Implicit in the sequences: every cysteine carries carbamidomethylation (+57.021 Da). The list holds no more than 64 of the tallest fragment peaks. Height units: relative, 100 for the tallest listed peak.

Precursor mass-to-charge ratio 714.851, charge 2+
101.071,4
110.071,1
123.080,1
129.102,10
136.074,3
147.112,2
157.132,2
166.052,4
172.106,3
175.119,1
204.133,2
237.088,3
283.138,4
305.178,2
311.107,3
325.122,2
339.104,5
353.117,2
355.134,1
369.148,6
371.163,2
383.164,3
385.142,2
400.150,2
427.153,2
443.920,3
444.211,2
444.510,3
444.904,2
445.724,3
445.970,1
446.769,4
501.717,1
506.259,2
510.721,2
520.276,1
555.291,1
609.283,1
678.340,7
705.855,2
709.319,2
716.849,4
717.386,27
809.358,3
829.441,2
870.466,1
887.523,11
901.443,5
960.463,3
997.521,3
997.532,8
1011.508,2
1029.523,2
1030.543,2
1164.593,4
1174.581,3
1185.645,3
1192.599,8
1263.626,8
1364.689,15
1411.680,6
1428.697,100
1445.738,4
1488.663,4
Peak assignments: 166.052 -> y1 +M(ox); 237.088 -> y2 +A; 400.150 -> y3 +Y; 901.443 -> b7; 1192.599 -> b9 +KY; 1263.626 -> b10 +A; 1174.581 -> b9-H2O; 101.071 -> immonium Q; 136.074 -> immonium Y
Best candidate: ISREWTQKYAM(ox), very likely
Molecular formula: C63H97N17O19S | Calculated mass: 1427.6867 Da | Explained intensity: 12% | Precursor neutral mass: 1427.687 Da | Order taken from the database: I1-Q7

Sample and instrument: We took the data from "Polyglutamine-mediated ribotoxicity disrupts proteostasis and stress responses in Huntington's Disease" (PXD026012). The study's record names Homo sapiens and Mus musculus. The sample: method: HCD, Orbitrap MS/MS peak list (MaxQuant). Digestion of the proteins employed trypsin. These are deconvoluted peaks, so an ion of higher charge, the precursor included, can appear at its 1+ m/z.